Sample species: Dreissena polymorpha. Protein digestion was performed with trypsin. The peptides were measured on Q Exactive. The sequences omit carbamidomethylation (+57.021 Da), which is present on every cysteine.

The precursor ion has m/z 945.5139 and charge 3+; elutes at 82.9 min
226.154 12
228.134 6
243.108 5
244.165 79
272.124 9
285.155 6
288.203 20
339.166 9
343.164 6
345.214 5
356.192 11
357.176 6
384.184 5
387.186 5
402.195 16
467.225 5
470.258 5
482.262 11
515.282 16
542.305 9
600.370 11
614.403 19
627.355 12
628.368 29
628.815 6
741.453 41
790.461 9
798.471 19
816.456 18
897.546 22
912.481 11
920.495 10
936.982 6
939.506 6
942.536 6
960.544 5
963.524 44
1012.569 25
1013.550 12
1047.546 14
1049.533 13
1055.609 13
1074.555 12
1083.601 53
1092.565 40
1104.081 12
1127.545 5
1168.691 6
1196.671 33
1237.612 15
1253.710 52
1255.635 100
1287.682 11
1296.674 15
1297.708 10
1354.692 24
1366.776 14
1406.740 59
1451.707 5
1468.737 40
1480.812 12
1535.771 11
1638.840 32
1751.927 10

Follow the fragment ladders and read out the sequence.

The neutral mass of the precursor (m/z 945.5139, 3+) is 2833.520 Da.

y series from the C-terminal end, starting value H2O + H+ (19.018):
y2 244.165: +225.147 = a gap that fits K + P (order open)
y3 345.214: +101.049 = T
y5 614.403: +269.189 = a gap that fits L/I + R (order open)
y7 816.456: +202.053 = a gap that fits D + S (order open)
y8 963.524: +147.068 = F
y9 1092.565: +129.041 = E
y10 1255.635: +163.070 = Y
y11 1354.692: +99.057 = V
y12 1468.737: +114.045 = N
y14 1638.840: +170.103 = a gap that fits A + V, or G + L/I (order open)
y15 1751.927: +113.087 = L/I
From the end of the y ladder to the whole peptide (MH+): 1082.60 = a gap (residues unknown)

In the b series, reading runs from the N-terminus and begins at a proton (1.007):
b? 402.195: +401.188 = a gap (residues unknown)
b? 515.282: +113.087 = L/I
b? 628.368: +113.086 = L/I
b? 741.453: +113.085 = L/I
b? 798.471: +57.018 = G
b? 897.546: +99.075 = V
b? 1012.569: +115.023 = D
b? 1083.601: +71.032 = A
b? 1196.671: +113.070 = L/I
b? 1253.710: +57.039 = G
b? 1366.776: +113.066 = L/I
b? 1480.812: +114.036 = N

The steps fix [gap 401.188]LLLGVDALGLNVYEF[gap 202.053][gap 269.189]T[gap 225.147], where a mass stands for residues that they leave open. Each L may be isoleucine.

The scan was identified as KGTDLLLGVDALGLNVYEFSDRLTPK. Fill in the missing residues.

KGTD accounts for the 401.188 gap (calc. 401.191).
SD accounts for the 202.053 gap (calc. 202.059).
RL accounts for the 269.189 gap (calc. 269.185).
PK accounts for the 225.147 gap (calc. 225.148).
Total: 2833.523 Da calculated, 2833.520 Da from the precursor.

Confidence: 0.99
Ion assignments: 244.17 [y2], 345.21 [y3], 614.40 [y5], 816.46 [y7], 963.52 [y8], 482.26 [y8++], 1092.57 [y9], 1255.64 [y10], 1354.69 [y11], 1468.74 [y12], 1638.84 [y14], 1751.93 [y15], 1047.55 [y19++], 1104.08 [y20++], 402.20 [b4], 515.28 [b5], 628.37 [b6], 741.45 [b7], 798.47 [b8], 897.55 [b9], 1012.57 [b10], 1083.60 [b11], 542.31 [b11++], 1196.67 [b12], 1253.71 [b13], 627.36 [b13++], 1366.78 [b14], 1480.81 [b15], 790.46 [b16++], 226.15 [y2-H2O], 1074.56 [y9-H2O], 1237.61 [y10-H2O], 1451.71 [y12-NH3], 384.18 [b4-H2O], 1287.68 [b24-NH3++], 600.37 [a6], 1055.61 [a11], 1168.69 [a12], 939.51 [precursor-H2O+++], 228.13 [internal LN], 272.12 [internal GVD], 285.16 [internal GLN], 343.16 [internal GVDA], 357.18 [internal DALG], 387.19 [internal GTDL]